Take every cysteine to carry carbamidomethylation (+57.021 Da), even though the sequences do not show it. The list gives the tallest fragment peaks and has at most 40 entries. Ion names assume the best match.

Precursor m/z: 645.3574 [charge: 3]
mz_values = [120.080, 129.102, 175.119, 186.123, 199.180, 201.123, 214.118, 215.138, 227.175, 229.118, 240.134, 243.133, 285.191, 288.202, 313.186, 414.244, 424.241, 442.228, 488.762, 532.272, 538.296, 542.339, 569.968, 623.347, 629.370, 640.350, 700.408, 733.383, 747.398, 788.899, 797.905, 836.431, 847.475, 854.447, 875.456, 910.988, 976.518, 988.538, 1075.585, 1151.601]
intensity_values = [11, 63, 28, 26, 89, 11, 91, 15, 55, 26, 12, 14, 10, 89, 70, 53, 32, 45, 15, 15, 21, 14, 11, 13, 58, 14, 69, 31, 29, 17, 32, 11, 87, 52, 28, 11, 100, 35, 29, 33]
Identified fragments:
y1: 175.119
y2: 288.202
y4: 532.272
y6: 747.398
y7: 875.456
y8: 988.538
y9: 1151.601
y10++: 640.350
y12++: 733.383
y13++: 797.905
y14++: 854.447
y14+++: 569.968
y15++: 910.988
b2: 227.175
y13-H2O++: 788.899
a2: 199.180
ID: LLLEGEKYLQSKEDLR
Probability correct: 99%
Other possibilities: none
Modifications: none; Precursor error: -0.9 ppm; Matched intensity: 39%; Bonds covered: 12 of 15; Protein: Nesprin-2 (SYNE2, Q8WXH0); Protein's organism: Homo sapiens; Residues the ladder does not order: G5-E6, S11-K12, E13-D14

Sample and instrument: The sample is from Homo sapiens. Conditions of this sample: clinical group: histologically normal; time: fetal; material: testis; extract: basic reversed-phase peptide fractionation; method: basic reversed-phase fractionation, LTQ Orbitrap Elite; fraction: 10. Digestion: trypsin. Peptide fragmentation: HCD.